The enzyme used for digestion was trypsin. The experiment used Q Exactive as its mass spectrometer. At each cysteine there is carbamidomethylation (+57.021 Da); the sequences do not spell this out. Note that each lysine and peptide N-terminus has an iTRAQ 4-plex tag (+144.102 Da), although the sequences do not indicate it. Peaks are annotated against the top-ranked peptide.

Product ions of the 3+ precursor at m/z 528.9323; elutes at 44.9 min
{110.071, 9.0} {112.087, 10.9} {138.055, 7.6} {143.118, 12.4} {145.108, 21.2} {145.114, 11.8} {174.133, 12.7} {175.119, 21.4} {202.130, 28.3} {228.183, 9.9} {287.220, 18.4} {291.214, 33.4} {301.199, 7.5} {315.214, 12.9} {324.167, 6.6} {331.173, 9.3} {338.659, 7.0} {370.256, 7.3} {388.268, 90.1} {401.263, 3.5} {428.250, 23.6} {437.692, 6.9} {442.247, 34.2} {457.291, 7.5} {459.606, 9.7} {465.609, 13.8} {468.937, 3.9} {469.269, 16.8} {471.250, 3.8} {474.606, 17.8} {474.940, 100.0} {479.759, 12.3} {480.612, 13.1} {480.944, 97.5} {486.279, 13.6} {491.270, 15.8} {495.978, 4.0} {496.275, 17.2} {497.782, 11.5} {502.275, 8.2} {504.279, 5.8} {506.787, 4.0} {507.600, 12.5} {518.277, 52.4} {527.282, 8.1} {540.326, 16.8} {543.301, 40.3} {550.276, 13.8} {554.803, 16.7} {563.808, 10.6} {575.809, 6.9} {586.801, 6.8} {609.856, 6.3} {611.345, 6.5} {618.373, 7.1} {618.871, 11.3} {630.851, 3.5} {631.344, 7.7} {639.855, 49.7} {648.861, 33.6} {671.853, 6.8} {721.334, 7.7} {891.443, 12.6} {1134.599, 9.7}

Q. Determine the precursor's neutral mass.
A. M = (m/z − 1.00728) × 3 = 1583.775 Da.

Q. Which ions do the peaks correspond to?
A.
291.214: y1+ +K
388.268: y2+ +P
202.130: b1+ +G
315.214: b2+ +I
486.279: b4+ +NG
543.301: b5+ +G
442.247: b8++ +PSR
370.256: y2-H2O+
457.291: y3-H3PO4+
586.801: y10-H3PO4++
550.276: b10-H3PO4++
174.133: a1+
287.220: a2+
401.263: a3+
496.275: p-H3PO4+++
507.600: p-CH4SO+++
112.087: R-NH3 immonium
145.108: whole tag

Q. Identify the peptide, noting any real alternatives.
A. {"GINGGPSRM[Oxidation]S[Phospho]PK": 0.98}

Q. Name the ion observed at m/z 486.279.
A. The annotation at m/z 486.279 is b4+, which stands for the first 4 residues (GING), charge 1+.